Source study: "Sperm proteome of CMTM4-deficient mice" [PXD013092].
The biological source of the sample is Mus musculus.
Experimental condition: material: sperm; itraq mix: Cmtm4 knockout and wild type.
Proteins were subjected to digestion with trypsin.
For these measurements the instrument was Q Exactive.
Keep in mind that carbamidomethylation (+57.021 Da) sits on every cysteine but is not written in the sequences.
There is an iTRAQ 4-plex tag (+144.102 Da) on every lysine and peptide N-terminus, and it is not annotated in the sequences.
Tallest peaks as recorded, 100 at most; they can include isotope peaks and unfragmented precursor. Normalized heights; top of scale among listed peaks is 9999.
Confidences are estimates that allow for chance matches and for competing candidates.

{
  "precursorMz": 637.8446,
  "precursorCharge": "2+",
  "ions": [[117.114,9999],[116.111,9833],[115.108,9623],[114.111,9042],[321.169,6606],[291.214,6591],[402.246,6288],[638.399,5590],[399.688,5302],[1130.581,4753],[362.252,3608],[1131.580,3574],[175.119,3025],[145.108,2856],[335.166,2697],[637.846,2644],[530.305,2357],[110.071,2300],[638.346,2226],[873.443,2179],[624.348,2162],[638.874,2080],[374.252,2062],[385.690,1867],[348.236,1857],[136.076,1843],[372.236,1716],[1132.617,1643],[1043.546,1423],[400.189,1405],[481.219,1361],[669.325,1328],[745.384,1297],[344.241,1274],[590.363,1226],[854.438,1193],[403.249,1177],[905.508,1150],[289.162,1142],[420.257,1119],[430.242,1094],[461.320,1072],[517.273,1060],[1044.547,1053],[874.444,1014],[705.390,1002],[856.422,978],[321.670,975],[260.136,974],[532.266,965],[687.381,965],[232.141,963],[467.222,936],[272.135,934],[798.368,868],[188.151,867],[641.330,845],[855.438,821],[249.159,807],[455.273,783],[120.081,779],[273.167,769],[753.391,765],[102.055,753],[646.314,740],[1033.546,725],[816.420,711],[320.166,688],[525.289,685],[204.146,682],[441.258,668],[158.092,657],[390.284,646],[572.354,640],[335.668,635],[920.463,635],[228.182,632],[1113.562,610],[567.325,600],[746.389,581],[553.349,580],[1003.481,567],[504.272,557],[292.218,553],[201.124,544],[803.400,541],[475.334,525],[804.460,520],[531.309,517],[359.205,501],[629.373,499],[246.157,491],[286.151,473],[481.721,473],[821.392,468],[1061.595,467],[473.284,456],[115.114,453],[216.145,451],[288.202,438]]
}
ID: SGLQVEDLNR
Reliability: firm
Competing matches: nothing close
Precursor error: -0.1 ppm; Share of listed intensity explained: 45%; Cleavages seen: 8 of 9; Protein match: Folylpolyglutamate synthase, mitochondrial (Fpgs, P48760); Residues: 86-95; Neutral mass: 1273.675 Da
Annotation:
175.12,y1
517.27,y4
646.31,y5
745.38,y6
1043.55,y9
232.14,b1
289.16,b2
402.25,b3
530.31,b4
629.37,b5
873.44,b7
158.09,y1-NH3
272.14,y2-NH3
856.42,b7-NH3
204.15,a1
374.25,a3
637.85,prec^2+
102.06,immonium E
145.11,whole tag
114.11,reporter ion
115.11,reporter ion
115.11,reporter ion
116.11,reporter ion
117.11,reporter ion
403.25,b3 M+1
531.31,b4 M+1
638.35,prec^2+ M+1
746.39,y6 M+1
874.44,b7 M+1
1044.55,y9 M+1